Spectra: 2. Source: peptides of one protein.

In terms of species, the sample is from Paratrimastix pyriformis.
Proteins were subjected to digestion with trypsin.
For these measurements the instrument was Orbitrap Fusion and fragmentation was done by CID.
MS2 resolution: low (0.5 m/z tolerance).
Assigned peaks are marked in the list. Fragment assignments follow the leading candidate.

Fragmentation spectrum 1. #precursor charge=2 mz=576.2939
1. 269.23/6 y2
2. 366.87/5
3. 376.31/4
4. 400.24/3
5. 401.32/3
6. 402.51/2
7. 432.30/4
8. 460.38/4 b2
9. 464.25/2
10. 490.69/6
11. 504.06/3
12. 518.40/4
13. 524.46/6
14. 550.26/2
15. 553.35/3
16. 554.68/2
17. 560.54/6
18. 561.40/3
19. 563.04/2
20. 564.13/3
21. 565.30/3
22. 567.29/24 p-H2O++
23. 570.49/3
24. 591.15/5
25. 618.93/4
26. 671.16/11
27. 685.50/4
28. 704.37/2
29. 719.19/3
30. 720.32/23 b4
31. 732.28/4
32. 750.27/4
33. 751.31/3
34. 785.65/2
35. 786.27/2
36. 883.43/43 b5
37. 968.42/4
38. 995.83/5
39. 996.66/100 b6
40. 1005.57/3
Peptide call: [TMT6plex]-VMMEYIH (prob. 0.98)

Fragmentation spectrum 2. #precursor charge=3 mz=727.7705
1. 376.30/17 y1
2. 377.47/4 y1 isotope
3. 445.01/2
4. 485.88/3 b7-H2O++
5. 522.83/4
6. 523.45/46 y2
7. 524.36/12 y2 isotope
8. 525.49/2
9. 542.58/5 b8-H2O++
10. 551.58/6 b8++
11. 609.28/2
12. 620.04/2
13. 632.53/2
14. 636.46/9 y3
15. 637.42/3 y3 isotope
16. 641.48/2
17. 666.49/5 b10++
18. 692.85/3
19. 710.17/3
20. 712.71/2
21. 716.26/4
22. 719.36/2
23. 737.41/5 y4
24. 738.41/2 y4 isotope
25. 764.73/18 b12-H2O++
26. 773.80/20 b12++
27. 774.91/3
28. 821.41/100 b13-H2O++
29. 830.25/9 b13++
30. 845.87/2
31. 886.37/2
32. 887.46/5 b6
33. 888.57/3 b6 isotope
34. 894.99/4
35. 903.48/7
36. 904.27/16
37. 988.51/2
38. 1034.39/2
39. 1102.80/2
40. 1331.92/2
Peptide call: [TMT6plex]-FVQGLLTIDDLTLFK[TMT6plex] (prob. 0.99)

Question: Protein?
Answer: Ribosomal protein L19 (PAPYR_10548, A0ABQ8U7J0).